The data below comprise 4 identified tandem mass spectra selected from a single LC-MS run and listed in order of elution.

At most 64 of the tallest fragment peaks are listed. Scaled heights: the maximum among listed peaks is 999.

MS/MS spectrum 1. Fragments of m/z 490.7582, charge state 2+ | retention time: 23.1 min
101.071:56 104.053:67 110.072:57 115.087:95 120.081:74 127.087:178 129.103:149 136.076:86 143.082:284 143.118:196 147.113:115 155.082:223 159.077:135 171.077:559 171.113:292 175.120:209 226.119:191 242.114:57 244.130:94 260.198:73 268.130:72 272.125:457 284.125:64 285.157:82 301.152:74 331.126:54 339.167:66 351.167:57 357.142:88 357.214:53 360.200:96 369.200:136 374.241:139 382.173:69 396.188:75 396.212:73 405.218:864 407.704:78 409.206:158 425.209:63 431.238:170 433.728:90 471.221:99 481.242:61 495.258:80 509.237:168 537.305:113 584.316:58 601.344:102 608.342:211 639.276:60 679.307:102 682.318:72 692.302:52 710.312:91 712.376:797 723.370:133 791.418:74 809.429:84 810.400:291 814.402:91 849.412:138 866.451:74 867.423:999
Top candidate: IGSDAYNLK (99%)
Molecular formula: C43H69N11O15; Mass error: +4.5 ppm; Share of listed intensity explained: 30%; Cleavages seen: 8 of 8; Measured neutral mass: 979.502 Da
Peak annotations: 129.103 [y1-18]; 136.076 [imm. Y]; 143.118 [a2]; 147.113 [y1]; 171.113 [b2]; 260.198 [y2]; 331.126 [int(GSDA)]; 357.214 [y3-17]; 374.241 [y3]; 425.209 [y8-18^2]; 537.305 [y4]; 608.342 [y5]; 723.370 [y6]; 810.400 [y7]; 849.412 [y8-18]; 867.423 [y8]

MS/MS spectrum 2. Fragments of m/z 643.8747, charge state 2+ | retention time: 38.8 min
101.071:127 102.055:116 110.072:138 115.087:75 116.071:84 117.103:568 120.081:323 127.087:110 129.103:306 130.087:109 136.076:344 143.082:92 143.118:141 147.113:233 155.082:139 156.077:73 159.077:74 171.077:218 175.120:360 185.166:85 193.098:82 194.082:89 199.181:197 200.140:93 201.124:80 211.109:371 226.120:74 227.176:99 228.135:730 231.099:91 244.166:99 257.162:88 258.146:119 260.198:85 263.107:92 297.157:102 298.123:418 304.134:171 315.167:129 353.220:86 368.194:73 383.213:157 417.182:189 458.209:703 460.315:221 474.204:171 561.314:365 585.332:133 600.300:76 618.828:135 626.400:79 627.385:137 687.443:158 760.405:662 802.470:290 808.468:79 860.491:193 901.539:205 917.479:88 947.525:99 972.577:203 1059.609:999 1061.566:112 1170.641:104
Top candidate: VQSAVDNISLLK (99%)
Molecular formula: C56H99N15O19; Mass error: +8.3 ppm; Share of listed intensity explained: 38%; Cleavages seen: 8 of 11; Measured neutral mass: 1285.735 Da
Peak annotations: 101.071 [imm. Q]; 129.103 [y1-18]; 130.087 [y1-17]; 147.113 [y1]; 200.140 [a2]; 211.109 [b2-17]; 228.135 [b2]; 258.146 [int(SAV)]; 260.198 [y2]; 297.157 [b3-18]; 315.167 [b3]; 368.194 [b4-18]; 460.315 [y4]; 585.332 [y11-18^2]; 600.300 [b6]; 687.443 [y6]; 802.470 [y7]; 901.539 [y8]; 972.577 [y9]; 1059.609 [y10]; 1170.641 [y11-17]

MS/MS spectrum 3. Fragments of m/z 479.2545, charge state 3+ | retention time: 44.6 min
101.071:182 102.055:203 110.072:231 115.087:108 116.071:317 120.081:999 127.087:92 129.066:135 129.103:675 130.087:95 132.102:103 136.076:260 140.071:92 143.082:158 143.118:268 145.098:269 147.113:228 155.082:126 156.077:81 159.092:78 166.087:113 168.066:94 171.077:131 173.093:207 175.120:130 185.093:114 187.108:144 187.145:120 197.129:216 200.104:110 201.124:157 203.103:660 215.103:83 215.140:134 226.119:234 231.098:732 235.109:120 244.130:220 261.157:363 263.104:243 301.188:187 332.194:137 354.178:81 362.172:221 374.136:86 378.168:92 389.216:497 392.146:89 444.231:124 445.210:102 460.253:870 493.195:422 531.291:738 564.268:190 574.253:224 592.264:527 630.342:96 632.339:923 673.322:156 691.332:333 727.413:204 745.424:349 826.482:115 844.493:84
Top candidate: TEFDVVLTAAGANK (99%)
Molecular formula: C63H102N16O22; Mass error: +4.3 ppm; Share of listed intensity explained: 81%; Cleavages seen: 12 of 13; Measured neutral mass: 1434.742 Da
Peak annotations: 101.071 [int(AG-28)]; 102.055 [imm. E]; 115.087 [int(AA-28)]; 120.081 [imm. F]; 129.066 [int(AG)]; 129.103 [y1-18]; 130.087 [y1-17]; 143.082 [int(AA)]; 145.098 [int(TA-28)]; 147.113 [y1]; 155.082 [int(TA-18)]; 173.093 [int(TA)]; 187.108 [int(DV-28)]; 187.145 [int(LT-28)]; 197.129 [int(LT-18)]; 200.104 [int(AAG)]; 203.103 [a2]; 215.103 [int(DV)]; 215.140 [int(LT)]; 231.098 [b2]; 235.109 [int(FD-28)]; 244.130 [y2-17]; 261.157 [y2]; 263.104 [int(FD)]; 332.194 [y3]; 362.172 [int(FDV)]; 374.136 [int(EFD-18)]; 378.168 [b3]; 389.216 [y4]; 392.146 [int(EFD)]; 460.253 [y5]; 493.195 [b4]; 531.291 [y6]; 564.268 [a5]; 574.253 [b5-18]; 592.264 [b5]; 632.339 [y7]; 673.322 [b6-18]; 691.332 [b6]; 727.413 [y8-18]; 745.424 [y8]; 826.482 [y9-18]; 844.493 [y9]

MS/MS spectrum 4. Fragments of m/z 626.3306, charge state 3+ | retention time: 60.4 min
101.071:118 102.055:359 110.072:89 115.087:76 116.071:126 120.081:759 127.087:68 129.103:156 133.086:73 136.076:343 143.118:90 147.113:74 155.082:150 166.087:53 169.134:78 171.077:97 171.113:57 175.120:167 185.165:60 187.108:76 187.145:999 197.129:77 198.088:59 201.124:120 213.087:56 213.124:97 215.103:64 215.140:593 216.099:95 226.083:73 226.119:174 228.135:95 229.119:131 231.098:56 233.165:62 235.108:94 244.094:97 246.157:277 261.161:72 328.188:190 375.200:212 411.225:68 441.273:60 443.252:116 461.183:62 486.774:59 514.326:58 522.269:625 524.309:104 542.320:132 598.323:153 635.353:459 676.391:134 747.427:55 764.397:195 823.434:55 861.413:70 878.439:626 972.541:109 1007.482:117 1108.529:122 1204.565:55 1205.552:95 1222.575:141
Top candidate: TLLDVLNTENELFEAR (99%)
Molecular formula: C82H133N21O29; Mass error: +6.5 ppm; Share of listed intensity explained: 73%; Cleavages seen: 13 of 15; Measured neutral mass: 1875.970 Da
Peak annotations: 102.055 [imm. E]; 120.081 [imm. F]; 175.120 [y1]; 187.108 [int(DV-28)]; 187.145 [a2]; 197.129 [b2-18]; 198.088 [int(NT-18)]; 201.124 [int(LD-28)]; 213.087 [int(TE-18)]; 215.103 [int(DV)]; 215.140 [b2]; 216.099 [int(NT)]; 226.083 [int(EN-18)]; 228.135 [int(LN)]; 229.119 [int(LD)]; 231.098 [int(TE)]; 233.165 [int(LF-28)]; 244.094 [int(EN)]; 246.157 [y2]; 261.161 [int(LF)]; 328.188 [int(LDV)]; 375.200 [y3]; 441.273 [int(LLDV)]; 443.252 [b4]; 514.326 [a5]; 522.269 [y4]; 524.309 [b5-18]; 542.320 [b5]; 635.353 [y5]; 764.397 [y6]; 861.413 [y7-17]; 878.439 [y7]; 1007.482 [y8]; 1108.529 [y9]; 1204.565 [y10-18]; 1205.552 [y10-17]; 1222.575 [y10]

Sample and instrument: The enzyme used for digestion was trypsin. For these measurements the instrument was Orbitrap Exploris 480 and fragmentation was done by HCD.